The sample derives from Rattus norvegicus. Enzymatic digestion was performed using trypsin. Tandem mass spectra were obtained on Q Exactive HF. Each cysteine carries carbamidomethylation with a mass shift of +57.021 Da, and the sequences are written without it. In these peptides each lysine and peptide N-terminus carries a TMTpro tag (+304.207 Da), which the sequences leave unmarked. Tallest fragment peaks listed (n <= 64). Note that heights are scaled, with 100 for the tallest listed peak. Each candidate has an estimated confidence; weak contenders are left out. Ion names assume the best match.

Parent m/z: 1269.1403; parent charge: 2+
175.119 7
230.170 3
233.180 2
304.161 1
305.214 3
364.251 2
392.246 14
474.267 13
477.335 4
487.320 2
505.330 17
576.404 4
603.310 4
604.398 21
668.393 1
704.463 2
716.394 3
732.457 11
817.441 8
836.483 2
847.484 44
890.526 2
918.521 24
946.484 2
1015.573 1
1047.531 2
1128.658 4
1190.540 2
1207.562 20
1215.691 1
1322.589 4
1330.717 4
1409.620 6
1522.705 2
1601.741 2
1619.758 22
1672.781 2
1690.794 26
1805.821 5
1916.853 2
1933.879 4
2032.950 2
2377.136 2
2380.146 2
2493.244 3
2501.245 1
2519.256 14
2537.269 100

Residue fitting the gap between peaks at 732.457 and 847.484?
The separation is 115.027, consistent with aspartate (D) at residue mass 115.027.

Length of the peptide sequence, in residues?
Number of residues: 20.

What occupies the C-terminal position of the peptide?
Arginine [R].

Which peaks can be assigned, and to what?
mz,ion
175.12,y1
304.16,y2
305.21,intact tag
364.25,a1
392.25,b1
474.27,y4
477.34,a2
487.32,b2-H2O
505.33,b2
576.40,a3
603.31,y5
604.40,b3
704.46,a4
716.39,y6
732.46,b4
817.44,y7
847.48,b5
890.53,a6
918.52,b6
946.48,y8
1015.57,b7
1047.53,y9
1128.66,b8
1190.54,y10-NH3
1207.56,y10
1215.69,b9
1322.59,y11
1330.72,b10
1409.62,y12
1522.71,y13
1601.74,y14-H2O
1619.76,y14
1672.78,y15-H2O
1690.79,y15
1805.82,y16
1916.85,y17-NH3
1933.88,y17
2032.95,y18
2537.27,precursor

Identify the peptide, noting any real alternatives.
* SLVQDAPLSDCTETIEGLER 99%

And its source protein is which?
Adducin 1 (Add1, A0A8I6ALT1), residues 563 to 582.

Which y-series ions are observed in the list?
y1, y2, y4, y5, y6, y7, y8, y9, y10, y11, y12, y13, y14, y15, y16, y17 and y18.

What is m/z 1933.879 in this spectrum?
Assignment for m/z 1933.879: y17, i.e. the last 17 residues (QDAPLSDCTETIEGLER), charge 1+.

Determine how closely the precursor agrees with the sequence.
m/z (calc) = 1269.1398; error = +0.4 ppm.